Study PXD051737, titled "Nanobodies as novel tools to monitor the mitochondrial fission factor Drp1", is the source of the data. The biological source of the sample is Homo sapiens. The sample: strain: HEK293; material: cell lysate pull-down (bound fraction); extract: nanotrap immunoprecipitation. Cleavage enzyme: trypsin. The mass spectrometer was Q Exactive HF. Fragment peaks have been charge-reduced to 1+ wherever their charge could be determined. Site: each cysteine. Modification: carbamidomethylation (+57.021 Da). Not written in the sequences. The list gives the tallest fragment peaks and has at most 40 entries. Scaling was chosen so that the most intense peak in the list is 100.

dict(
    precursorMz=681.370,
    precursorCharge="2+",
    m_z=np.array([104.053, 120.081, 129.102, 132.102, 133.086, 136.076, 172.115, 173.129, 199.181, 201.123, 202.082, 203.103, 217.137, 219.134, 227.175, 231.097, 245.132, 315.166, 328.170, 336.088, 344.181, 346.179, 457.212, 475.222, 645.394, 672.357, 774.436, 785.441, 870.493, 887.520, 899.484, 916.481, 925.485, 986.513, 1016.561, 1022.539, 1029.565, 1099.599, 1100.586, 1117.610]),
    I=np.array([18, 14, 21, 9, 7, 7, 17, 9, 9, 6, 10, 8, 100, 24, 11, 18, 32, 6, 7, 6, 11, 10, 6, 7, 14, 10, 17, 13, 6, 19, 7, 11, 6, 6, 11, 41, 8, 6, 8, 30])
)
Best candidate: MLTELEKALNSI (secure, 99%)
PTMs: none; Monoisotopic mass: 1360.7272 Da; Matched intensity: 69%; Neutral mass: 1360.725 Da; Specificity: one end was not made by the enzyme
Annotation: {"104.053": "imm. M", "132.102": "y(1)+", "201.123": "y(2)-H2O+", "202.082": "NS internal", "203.103": "TE-CO internal", "217.137": "a(2)+", "219.134": "y(2)+", "231.097": "TE internal", "245.132": "b(2)+", "315.166": "y(3)-H2O+", "328.170": "b(3)-H2O+", "344.181": "LTE internal", "346.179": "b(3)+", "457.212": "b(4)-H2O+", "475.222": "b(4)+", "645.394": "y(6)+", "774.436": "y(7)+", "870.493": "y(8)-NH3+", "887.520": "y(8)+", "916.481": "b(8)+", "1016.561": "y(9)+", "1029.565": "b(9)+", "1099.599": "y(10)-H2O+", "1100.586": "y(10)-NH3+", "1117.610": "y(10)+"}